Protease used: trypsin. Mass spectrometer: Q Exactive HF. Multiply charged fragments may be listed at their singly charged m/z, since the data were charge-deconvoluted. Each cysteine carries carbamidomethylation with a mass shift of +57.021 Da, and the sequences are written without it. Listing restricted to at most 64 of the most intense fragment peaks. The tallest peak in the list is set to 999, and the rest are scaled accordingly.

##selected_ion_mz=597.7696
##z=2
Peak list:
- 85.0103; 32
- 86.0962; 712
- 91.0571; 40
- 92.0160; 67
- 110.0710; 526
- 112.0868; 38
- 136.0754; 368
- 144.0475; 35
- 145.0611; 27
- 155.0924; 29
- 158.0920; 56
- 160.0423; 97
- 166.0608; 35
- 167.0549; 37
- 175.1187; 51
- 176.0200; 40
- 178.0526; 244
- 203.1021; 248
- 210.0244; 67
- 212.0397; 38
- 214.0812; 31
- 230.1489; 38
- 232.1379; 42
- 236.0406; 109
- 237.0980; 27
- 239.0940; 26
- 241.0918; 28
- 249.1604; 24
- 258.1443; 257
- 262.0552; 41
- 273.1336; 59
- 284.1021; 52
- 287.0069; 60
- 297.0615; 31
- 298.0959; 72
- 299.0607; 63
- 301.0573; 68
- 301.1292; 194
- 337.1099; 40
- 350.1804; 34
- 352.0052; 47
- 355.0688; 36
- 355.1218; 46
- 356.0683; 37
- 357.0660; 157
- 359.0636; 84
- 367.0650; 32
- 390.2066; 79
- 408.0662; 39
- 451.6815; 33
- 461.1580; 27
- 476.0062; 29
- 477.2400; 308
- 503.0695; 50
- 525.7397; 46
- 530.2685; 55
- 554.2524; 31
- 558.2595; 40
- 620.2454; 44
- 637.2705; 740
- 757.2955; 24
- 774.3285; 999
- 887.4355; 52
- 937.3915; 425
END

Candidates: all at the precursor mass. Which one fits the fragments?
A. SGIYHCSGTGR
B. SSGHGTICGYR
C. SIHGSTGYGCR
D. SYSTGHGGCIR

A, peptide SGIYHCSGTGR.

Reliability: confident, 99%
Annotation: y1+ 175.1187; y2+ 232.1379; y4+ 390.2066; y5+ 477.2400; y6+ 637.2705; y7+ 774.3285; y8+ 937.3915; y9++ 525.7397; y10++ 554.2524; b2+ 145.0611; b3+ 258.1443; b5+ 558.2595; y1-NH3+ 158.0920; y6-NH3+ 620.2454; y7-NH3+ 757.2955; a3+ 230.1489; a5+ 530.2685; int YH-CO 273.1336; int HC 298.0959; int YH 301.1292; int YHC 461.1580; immonium L/I 86.0962; immonium H 110.0710; immonium R-NH3 112.0868; immonium Y 136.0754